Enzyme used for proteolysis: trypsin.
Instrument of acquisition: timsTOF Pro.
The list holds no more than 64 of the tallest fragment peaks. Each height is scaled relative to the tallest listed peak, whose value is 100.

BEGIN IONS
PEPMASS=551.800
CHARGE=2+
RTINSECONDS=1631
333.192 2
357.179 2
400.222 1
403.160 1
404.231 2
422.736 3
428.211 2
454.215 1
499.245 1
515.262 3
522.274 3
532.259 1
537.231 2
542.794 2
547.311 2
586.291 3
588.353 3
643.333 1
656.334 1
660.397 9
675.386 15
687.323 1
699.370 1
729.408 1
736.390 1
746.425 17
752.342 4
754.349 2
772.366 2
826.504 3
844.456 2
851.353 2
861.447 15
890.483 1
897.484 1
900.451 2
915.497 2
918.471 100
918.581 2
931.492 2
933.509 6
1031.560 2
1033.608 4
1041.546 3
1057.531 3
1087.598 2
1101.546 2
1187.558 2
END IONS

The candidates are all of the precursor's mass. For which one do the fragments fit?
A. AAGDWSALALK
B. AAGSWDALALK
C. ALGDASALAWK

C fits best. Looking at matched b and y ions, we get 2 for A, 2 for B and 12 for C.

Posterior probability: 99%
Ions assigned: y2 333.19, y3 404.23, y5 588.35, y6 675.39, y7 746.43, y8 861.45, y9 918.47, y10 1031.56, b4 357.18, b5 428.21, b7 586.29, b8 699.37, y9-H2O 900.45, a5 400.22, p-H2O^2+ 542.79